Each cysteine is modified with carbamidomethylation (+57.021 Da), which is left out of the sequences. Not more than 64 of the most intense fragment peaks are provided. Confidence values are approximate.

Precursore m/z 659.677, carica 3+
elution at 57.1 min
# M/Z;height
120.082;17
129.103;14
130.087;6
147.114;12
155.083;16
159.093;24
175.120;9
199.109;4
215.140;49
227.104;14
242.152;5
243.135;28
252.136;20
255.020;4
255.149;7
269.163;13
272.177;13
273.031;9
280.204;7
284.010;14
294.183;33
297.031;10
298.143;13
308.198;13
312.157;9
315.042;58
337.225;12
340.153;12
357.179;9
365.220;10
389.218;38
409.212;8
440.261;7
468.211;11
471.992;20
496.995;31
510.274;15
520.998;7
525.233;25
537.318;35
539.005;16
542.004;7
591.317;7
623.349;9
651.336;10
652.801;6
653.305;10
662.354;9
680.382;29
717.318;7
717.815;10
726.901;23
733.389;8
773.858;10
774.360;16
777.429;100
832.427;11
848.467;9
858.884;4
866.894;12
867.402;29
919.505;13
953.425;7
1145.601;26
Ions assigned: 175.120 (y1+ +R), 510.274 (y4+ +TSF), 623.349 (y5+ +I), 680.382 (y6+ +G), 777.429 (y7+ +P), 389.218 (y7++), 848.467 (y8+ +A), 919.505 (y9+ +A), 1145.601 (y11+ +PE), 726.901 (y14++ +PPL), 340.153 (b3+ +[Gln->pyro-Glu]-QDL), 468.211 (b4+ +Q), 525.233 (b5+ +G), 832.427 (b8+ +PPL), 312.157 (a3+), 252.136 (int GPP), 298.143 (int PEA), 308.198 (int PPL), 357.179 (int DLQ), 365.220 (int GPPL), 120.082 (Imm-F)
Proposed peptides: {"[Gln->pyro-Glu]-QDLQGPPLPEAAPGITSFR": 0.99}
Molecular formula: C89H137N23O28
Matched intensity: 40%
Backbone bonds with an ion: 11 of 18
Protein match: Chondroitin sulfate synthase 3 (CHSY3, Q70JA7)
Organism: Homo sapiens
Order taken from the database: Q1-L3, P6-L8, P9-E10, T16-F18

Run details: In terms of species, the sample is from Homo sapiens. Protein cleavage by trypsin. The peptide ions were fragmented by HCD.